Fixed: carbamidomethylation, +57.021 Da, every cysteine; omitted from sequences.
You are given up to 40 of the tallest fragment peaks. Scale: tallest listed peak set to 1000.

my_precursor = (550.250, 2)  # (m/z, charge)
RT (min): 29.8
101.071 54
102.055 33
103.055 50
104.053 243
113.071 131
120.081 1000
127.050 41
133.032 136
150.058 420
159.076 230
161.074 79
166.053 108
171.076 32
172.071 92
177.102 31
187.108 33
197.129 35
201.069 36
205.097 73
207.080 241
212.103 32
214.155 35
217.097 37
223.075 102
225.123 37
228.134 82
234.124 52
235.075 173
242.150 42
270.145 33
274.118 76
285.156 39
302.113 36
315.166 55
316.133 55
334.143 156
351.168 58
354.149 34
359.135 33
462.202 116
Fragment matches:
mz,ion
150.06,y1 +M
207.08,y2 +G
354.15,y3 +F
235.08,b2 +M(+15.99)S
334.14,b3 +V
462.20,b4 +Q
171.08,b2-CH4SO
270.15,b3-CH4SO
316.13,b3-H2O
172.07,int(GN)
177.10,int(FG-CO)
187.11,int(SV)
205.10,int(FG)
214.16,int(QL-CO)
228.13,int(VQ)
242.15,int(QL)
285.16,int(LGN)
315.17,int(SVQ)
101.07,Q immonium
104.05,M immonium
120.08,F immonium
Peptide: M(+15.99)SVQLGNFGM
P(correct): 99%
Mods: oxidation on M1
Molecular formula: C46H74N12O15S2
Calculated monoisotopic mass: 1098.4838 Da
Share of listed intensity explained: 69%
Bond coverage: 6 of 9
Taxon: Homo sapiens
Residues whose order the peaks leave open: M1-S2, L5-N7

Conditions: Biological source: Homo sapiens. Conditions of this sample: material: Dupuytren's cord explant tissue; clinical group: Dupuytren's disease. The protease used was trypsin. Acquired on Q Exactive.